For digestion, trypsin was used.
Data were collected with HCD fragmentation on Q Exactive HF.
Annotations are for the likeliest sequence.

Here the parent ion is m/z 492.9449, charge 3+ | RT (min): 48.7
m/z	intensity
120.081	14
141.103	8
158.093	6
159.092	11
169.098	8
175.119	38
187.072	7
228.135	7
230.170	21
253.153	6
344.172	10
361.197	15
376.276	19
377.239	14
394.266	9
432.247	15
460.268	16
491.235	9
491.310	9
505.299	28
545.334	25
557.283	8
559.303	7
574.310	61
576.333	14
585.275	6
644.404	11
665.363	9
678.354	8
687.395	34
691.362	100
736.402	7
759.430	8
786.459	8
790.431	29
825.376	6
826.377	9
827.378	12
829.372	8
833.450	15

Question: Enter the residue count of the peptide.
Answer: The peptide is 10 residues long.

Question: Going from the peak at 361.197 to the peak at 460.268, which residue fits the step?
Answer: The distance between the peaks is 99.071, which fits the residue mass of valine (V), 99.068.

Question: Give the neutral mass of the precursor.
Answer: 1475.813 Da, obtained as 3 × (m/z − 1.00728).

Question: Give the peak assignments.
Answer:
ion	m/z
imm F	120.081
y1-NH3	158.093
imm W	159.092
y1	175.119
int(AD)	187.072
int(LN)	228.135
tag ion	230.170
y2-NH3	344.172
y2	361.197
b1	377.239
y3	460.268
b2	505.299
y4-NH3	557.283
b3-NH3	559.303
y4	574.310
b3	576.333
y5	687.395
b4	691.362
y6	786.459
b5	790.431

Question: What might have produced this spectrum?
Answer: (tmt)-FQADVLNVWR
Assignment confidence: 0.99
Could also be: nothing close